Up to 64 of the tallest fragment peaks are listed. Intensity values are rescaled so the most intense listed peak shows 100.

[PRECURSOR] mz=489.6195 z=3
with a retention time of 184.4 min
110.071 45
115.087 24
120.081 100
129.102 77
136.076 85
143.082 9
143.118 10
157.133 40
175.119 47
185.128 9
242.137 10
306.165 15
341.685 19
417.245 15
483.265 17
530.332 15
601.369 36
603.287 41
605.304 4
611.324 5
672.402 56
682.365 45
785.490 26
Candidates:
1) RTPQQALAALLER (prob. 99%)
Modified residues: none; Theoretical neutral mass: 1465.8365 Da; Backbone bonds with an ion: 8 of 12; From protein: Uncharacterized protein (PP_1120, Q88NT4); Location: 8-20; Organism: Pseudomonas putida; Order not fixed by the main ion series: R1-Q4, L11-E12
Annotation:
110.071 45 <none>
115.087 24 <int AA-28>
120.081 100 <none>
129.102 77 <none>
136.076 85 <none>
143.082 9 <int AA>
143.118 10 <none>
157.133 40 <int AL-28>
175.119 47 <y1>
185.128 9 <int AL>
242.137 10 <b4(2+)>
306.165 15 <b5(2+)>
341.685 19 <b6(2+)>
417.245 15 <y3>
483.265 17 <b4>
530.332 15 <y4>
601.369 36 <y5>
603.287 41 <none>
605.304 4 <none>
611.324 5 <b5>
672.402 56 <y6>
682.365 45 <b6>
785.490 26 <y7>

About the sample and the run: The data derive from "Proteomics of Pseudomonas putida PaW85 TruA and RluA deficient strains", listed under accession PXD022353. Organism(s): Pseudomonas putida KT2440. The sample: strain: PaW85 (KT2440 isogenic); material: whole cells; genotype: truA deletion; medium: M9 glucose + casamino acids; time: mid-log phase. Proteolysis: trypsin. Spectra were acquired on LTQ Orbitrap XL.